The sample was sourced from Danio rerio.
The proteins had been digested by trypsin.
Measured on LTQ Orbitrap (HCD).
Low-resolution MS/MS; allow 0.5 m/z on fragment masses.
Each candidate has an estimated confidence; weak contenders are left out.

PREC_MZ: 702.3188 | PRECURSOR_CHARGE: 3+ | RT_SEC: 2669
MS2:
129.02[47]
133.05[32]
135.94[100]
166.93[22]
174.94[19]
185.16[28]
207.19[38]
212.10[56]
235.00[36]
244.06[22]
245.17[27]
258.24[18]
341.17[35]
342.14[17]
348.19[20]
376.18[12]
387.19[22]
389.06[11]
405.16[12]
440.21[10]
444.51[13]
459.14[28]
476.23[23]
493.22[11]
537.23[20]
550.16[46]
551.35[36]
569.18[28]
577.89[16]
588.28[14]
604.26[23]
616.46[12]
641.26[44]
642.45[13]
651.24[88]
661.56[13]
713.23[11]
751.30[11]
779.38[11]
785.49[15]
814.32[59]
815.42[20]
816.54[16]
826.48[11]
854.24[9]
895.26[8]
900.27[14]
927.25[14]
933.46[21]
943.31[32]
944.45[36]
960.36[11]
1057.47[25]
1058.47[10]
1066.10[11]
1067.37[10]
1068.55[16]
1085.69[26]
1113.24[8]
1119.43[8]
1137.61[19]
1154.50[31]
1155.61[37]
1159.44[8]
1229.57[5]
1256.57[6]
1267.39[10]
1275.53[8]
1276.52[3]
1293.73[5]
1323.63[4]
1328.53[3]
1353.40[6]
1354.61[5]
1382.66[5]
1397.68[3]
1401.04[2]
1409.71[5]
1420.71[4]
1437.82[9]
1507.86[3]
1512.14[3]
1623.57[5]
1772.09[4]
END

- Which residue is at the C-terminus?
  R (arginine).

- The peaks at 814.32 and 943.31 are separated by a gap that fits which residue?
  It works out to 128.99, which fits glutamate (E) (residue mass 129.04).

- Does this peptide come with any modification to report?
  The answer is yes: carbamidomethylation on C6 and carbamidomethylation on C16.

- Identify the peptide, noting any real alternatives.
  AYIKDC[Carbamidomethyl]VTPNEYTGAC[Carbamidomethyl]SR (prob. 99%)

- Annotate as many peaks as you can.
  imm(Y) (135.94), y6 (651.24), y7 (814.32), y5 (550.16), a2 (207.19), b2 (235.00), y8 (943.31), y10 (1154.50), b4-17 (459.14), y10-17^2 or y10-18^2 (569.18), y2-17 (245.17), y9 (1057.47), b4 (476.23), y2-18 (244.06), b8-18 (933.46), b3 (348.19), y1 (174.94), y10^2 (577.89), y3-17 (405.16), b6^2 (376.18), b6 (751.30), y4 (493.22), y9 M+1 (1058.47)

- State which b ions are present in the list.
  b2, b3, b4 and b6.

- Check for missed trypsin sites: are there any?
  It contains 1, located after K4.

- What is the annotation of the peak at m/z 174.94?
  That peak, m/z 174.94, is y1: the last residue (R), charge 1+.

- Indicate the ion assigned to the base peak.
  m/z 135.94 is imm(Y): the immonium ion of tyrosine.